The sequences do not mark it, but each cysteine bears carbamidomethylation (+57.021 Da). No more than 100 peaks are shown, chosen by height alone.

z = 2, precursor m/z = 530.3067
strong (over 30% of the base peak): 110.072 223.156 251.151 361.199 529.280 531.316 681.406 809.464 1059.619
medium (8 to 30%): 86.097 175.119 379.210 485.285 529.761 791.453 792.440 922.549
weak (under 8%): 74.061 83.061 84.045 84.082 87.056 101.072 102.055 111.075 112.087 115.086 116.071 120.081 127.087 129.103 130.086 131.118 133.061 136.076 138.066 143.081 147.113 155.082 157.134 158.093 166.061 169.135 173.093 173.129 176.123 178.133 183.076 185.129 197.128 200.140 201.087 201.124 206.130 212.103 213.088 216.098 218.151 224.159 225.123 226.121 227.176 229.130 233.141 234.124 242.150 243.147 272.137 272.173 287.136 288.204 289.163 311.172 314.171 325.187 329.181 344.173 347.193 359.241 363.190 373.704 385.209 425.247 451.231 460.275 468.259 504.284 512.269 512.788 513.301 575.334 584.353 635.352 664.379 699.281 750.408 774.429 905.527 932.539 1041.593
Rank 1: HLQPVPVNR
ID confidence: firm
Could also be: -
PTMs: none | Molecular formula: C47H78N16O12 | Precursor mass error: +0.3 ppm | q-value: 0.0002 | Precursor neutral mass: 1058.599 Da | Stretches of unproven order: P6-V7
Ion assignments:
* 175.12 = y1+
* 289.16 = y2+
* 485.29 = y4+
* 243.15 = y4++
* 584.35 = y5+
* 681.41 = y6+
* 809.46 = y7+
* 922.55 = y8+
* 251.15 = b2+
* 379.21 = b3+
* 575.33 = b5+
* 158.09 = y1-NH3+
* 272.14 = y2-NH3+
* 468.26 = y4-NH3+
* 664.38 = y6-NH3+
* 792.44 = y7-NH3+
* 905.53 = y8-NH3+
* 233.14 = b2-H2O+
* 361.20 = b3-H2O+
* 223.16 = a2+
* 169.14 = internal PV-CO
* 197.13 = internal PV
* 226.12 = internal QP
* 242.15 = internal LQ
* 311.17 = internal PVN
* 325.19 = internal QPV
* 84.05 = imm(Q-NH3)
* 86.10 = imm(L/I)
* 87.06 = imm(N)
* 101.07 = imm(Q)
* 110.07 = imm(H)
* 112.09 = imm(R-NH3)
* 111.08 = imm(H) isotope
* 176.12 = y1+ isotope
* 224.16 = a2+ isotope

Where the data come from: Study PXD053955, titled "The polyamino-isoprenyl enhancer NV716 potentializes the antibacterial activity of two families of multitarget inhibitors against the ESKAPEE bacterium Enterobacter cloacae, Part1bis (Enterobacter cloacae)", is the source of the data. The sample was obtained from Enterobacter cloacae. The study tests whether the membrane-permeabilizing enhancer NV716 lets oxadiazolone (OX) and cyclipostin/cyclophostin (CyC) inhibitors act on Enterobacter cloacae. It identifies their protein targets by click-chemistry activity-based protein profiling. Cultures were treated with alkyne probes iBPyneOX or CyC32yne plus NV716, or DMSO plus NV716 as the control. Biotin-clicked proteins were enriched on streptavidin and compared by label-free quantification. Digested with trypsin. Acquired on Q Exactive Plus. These are deconvoluted peaks, so an ion of higher charge, the precursor included, can appear at its 1+ m/z.